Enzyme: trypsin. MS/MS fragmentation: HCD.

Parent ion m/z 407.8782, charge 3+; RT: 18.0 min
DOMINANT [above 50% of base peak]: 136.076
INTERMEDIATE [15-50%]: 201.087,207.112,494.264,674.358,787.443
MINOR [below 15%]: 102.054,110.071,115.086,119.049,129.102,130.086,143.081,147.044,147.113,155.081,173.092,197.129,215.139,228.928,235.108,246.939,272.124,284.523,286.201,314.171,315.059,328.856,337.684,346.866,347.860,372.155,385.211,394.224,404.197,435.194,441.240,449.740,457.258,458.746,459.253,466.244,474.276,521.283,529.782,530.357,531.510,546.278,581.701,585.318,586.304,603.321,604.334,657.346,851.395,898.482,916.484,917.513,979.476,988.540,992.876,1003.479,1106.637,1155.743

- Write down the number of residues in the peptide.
  The peptide has 11 residues.

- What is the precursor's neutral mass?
  Mass (neutral) 1220.613 Da, computed as (m/z − 1.00728) × 3.

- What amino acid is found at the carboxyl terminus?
  Lysine, i.e. K.

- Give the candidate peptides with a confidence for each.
  YAAELAENRGK, very high

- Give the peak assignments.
  102.054 → E immonium
115.086 → internal-AA-CO
129.102 → y1-H2O+
130.086 → y1-NH3+
136.076 → Y immonium
143.081 → internal-AA
147.113 → y1+
173.092 → internal-AE-CO
201.087 → internal-AE
207.112 → a2+
235.108 → b2+
272.124 → internal-AAE
314.171 → internal-AEL
337.684 → y6++
385.211 → internal-AAEL
394.224 → y7++
449.740 → y8-H2O++
458.746 → y8++
474.276 → y4+
494.264 → y9++
529.782 → y10++
603.321 → y5+
674.358 → y6+
787.443 → y7+
916.484 → y8+